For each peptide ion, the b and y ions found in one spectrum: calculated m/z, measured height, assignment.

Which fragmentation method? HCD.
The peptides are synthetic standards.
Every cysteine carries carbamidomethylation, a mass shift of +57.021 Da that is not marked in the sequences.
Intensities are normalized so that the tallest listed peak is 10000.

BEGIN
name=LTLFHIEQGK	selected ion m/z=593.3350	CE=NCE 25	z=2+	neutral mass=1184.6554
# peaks
(1072.579, 600) = y9
(1039.557, 700) = b9
(982.536, 1100) = b8
(971.531, 3999) = y8
(858.447, 6099) = y7
(854.477, 1500) = b7
(725.434, 1500) = b6
(711.378, 7598) = y6
(612.350, 2300) = b5
(574.320, 3899) = y5
(536.793, 7700) = y9^2+
(486.269, 10000) = y8^2+
(475.292, 800) = b4
(461.235, 2600) = y4
(429.727, 2900) = y7^2+
(356.193, 1700) = y6^2+
(332.193, 1700) = y3
(328.223, 1200) = b3
(215.139, 3501) = b2
(204.134, 1801) = y2
(147.113, 700) = y1
END

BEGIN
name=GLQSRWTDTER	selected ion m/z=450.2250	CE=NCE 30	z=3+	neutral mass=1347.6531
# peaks
(807.363, 600) = y6
(621.284, 500) = y5
(589.781, 10000) = y9^2+
(542.305, 200) = b5
(525.752, 3999) = y8^2+
(520.236, 800) = y4
(482.236, 300) = y7^2+
(405.209, 1899) = y3
(304.162, 100) = y2
(175.119, 1100) = y1
(171.113, 900) = b2
END

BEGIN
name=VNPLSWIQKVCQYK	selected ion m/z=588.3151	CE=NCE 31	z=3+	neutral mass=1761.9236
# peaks
(1339.683, 500) = y10
(1252.651, 300) = y9
(1066.571, 800) = y8
(953.487, 1000) = y7
(832.435, 700) = y13^2+
(825.429, 900) = y6
(775.413, 10000) = y12^2+
(727.385, 1400) = b12^2+
(726.887, 1500) = y11^2+
(697.334, 800) = y5
(670.345, 3799) = y10^2+
(626.829, 800) = y9^2+
(598.265, 1000) = y4
(533.789, 600) = y8^2+
(438.235, 200) = y3
(413.218, 200) = y6^2+
(310.176, 500) = y2
(214.119, 2800) = b2
(147.113, 500) = y1
END

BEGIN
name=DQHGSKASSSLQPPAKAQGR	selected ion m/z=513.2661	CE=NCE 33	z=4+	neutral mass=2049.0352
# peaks
(952.532, 300) = y9
(824.474, 5000) = y8
(727.421, 2800) = y7
(724.337, 300) = b7
(699.378, 800) = y14^2+
(663.860, 1899) = y13^2+
(653.300, 500) = b6
(630.368, 1000) = y6
(620.344, 1600) = y12^2+
(613.792, 1000) = b12^2+
(602.990, 2500) = y18^3+
(576.828, 1300) = y11^2+
(559.331, 900) = y5
(557.304, 1300) = y17^3+
(549.762, 600) = b11^2+
(538.297, 200) = y16^3+
(533.312, 500) = y10^2+
(525.205, 600) = b5
(493.220, 500) = b10^2+
(476.770, 400) = y9^2+
(474.232, 200) = b14^3+
(449.704, 100) = b9^2+
(438.173, 300) = b4
(431.236, 1899) = y4
(412.741, 10000) = y8^2+
(406.188, 400) = b8^2+
(381.152, 1100) = b3
(364.214, 1700) = y7^2+
(362.672, 600) = b7^2+
(360.199, 400) = y3
(327.154, 200) = b6^2+
(280.169, 300) = y5^2+
(275.496, 300) = y8^3+
(244.093, 1100) = b2
(232.140, 200) = y2
(175.119, 400) = y1
END

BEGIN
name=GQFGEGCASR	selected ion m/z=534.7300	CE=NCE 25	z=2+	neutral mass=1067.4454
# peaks
(883.373, 10000) = y8
(736.304, 7300) = y7
(679.283, 1500) = y6
(550.240, 3899) = y5
(519.220, 500) = b5
(506.219, 200) = y9^2+
(493.219, 500) = y4
(442.190, 4700) = y8^2+
(390.177, 200) = b4
(368.656, 100) = y7^2+
(333.188, 400) = y3
(333.156, 1600) = b3
(262.151, 400) = y2
(186.087, 7798) = b2
(175.119, 300) = y1
END

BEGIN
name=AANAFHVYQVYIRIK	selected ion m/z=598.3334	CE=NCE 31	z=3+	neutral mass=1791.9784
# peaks
(1318.763, 200) = y10
(1181.704, 1801) = y9
(1101.548, 800) = b10
(1082.636, 3401) = y8
(1002.479, 2100) = b9
(919.572, 1899) = y7
(874.421, 1400) = b8
(861.478, 2400) = y14^2+
(825.959, 10000) = y13^2+
(791.514, 4099) = y6
(768.938, 3601) = y12^2+
(767.402, 300) = b13^2+
(733.419, 3401) = y11^2+
(711.357, 1300) = b7
(692.445, 7202) = y5
(659.885, 3999) = y10^2+
(612.289, 600) = b6
(591.356, 200) = y9^2+
(529.382, 2600) = y4
(501.743, 600) = b9^2+
(416.298, 1200) = y3
(396.261, 300) = y6^2+
(346.726, 1801) = y5^2+
(328.162, 700) = b4
(257.124, 1400) = b3
(147.113, 700) = y1
(143.081, 3000) = b2
END

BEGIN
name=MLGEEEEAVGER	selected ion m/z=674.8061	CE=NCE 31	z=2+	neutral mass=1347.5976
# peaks
(1217.564, 1100) = y11
(1104.480, 10000) = y10
(1047.459, 900) = y9
(918.416, 3000) = y8
(789.374, 2300) = y7
(660.331, 1700) = y6
(609.286, 300) = y11^2+
(531.289, 1300) = y5
(460.251, 800) = y4
(431.196, 300) = b4
(361.183, 1801) = y3
(304.162, 100) = y2
(302.153, 800) = b3
(245.132, 2100) = b2
(175.119, 600) = y1
END

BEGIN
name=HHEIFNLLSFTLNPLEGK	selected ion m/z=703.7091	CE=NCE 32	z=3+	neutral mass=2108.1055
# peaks
(1218.673, 1100) = y11
(1105.589, 7900) = y10
(1091.563, 1100) = b9
(1018.557, 2700) = y9
(1004.531, 2100) = b8
(891.447, 8599) = b7
(871.488, 4800) = y8
(778.363, 10000) = b6
(770.441, 3999) = y7
(670.343, 600) = b11^2+
(664.320, 2400) = b5
(657.357, 4700) = y6
(546.285, 1400) = b9^2+
(543.314, 9702) = y5
(517.252, 2500) = b4
(502.769, 900) = b8^2+
(446.227, 6899) = b7^2+
(404.168, 1600) = b3
(389.685, 9702) = b6^2+
(333.177, 1700) = y3
(332.664, 600) = b5^2+
(275.125, 1600) = b2
(204.134, 1899) = y2
(147.113, 700) = y1
END

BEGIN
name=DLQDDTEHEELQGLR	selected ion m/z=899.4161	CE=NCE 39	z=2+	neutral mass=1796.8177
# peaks
(1441.655, 1970) = y12
(1326.628, 1970) = y11
(1211.601, 3484) = y10
(1110.554, 2878) = y9
(1083.422, 606) = b9
(981.511, 10000) = y8
(954.380, 757) = b8
(844.452, 9395) = y7
(785.361, 152) = y13^2+
(721.331, 303) = y12^2+
(715.410, 6816) = y6
(688.278, 152) = b6
(663.818, 303) = y11^2+
(606.304, 303) = y10^2+
(586.367, 5151) = y5
(491.259, 3635) = y8^2+
(473.283, 2727) = y4
(357.177, 1061) = b3
(345.224, 3635) = y3
(288.203, 606) = y2
(229.118, 3030) = b2
(175.119, 5000) = y1
END

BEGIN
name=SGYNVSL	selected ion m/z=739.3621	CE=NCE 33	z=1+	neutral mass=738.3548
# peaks
(608.267, 1000) = b6
(521.235, 7100) = b5
(422.167, 10000) = b4
(308.124, 6401) = b3
(219.134, 1100) = y2
(145.061, 400) = b2
END

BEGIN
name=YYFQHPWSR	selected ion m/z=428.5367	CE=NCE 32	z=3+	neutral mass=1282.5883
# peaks
(957.469, 147) = y7
(810.401, 1030) = y6
(682.342, 3530) = y5
(560.770, 735) = y8^2+
(545.283, 10000) = y4
(479.238, 1030) = y7^2+
(448.230, 1177) = y3
(405.704, 147) = y6^2+
(341.675, 2059) = y5^2+
(327.134, 441) = b2
(273.145, 1323) = y4^2+
(262.151, 588) = y2
(175.119, 588) = y1
END

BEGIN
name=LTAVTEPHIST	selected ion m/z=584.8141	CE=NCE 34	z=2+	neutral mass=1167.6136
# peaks
(1055.537, 900) = y10
(954.489, 3301) = y9
(883.452, 1801) = y8
(849.446, 400) = b8
(784.384, 3401) = y7
(683.336, 800) = y6
(554.293, 10000) = y5
(486.292, 100) = b5
(457.241, 1600) = y4
(442.230, 200) = y8^2+
(385.245, 300) = b4
(286.176, 1400) = b3
(215.139, 4099) = b2
(207.098, 300) = y2
(120.066, 300) = y1
END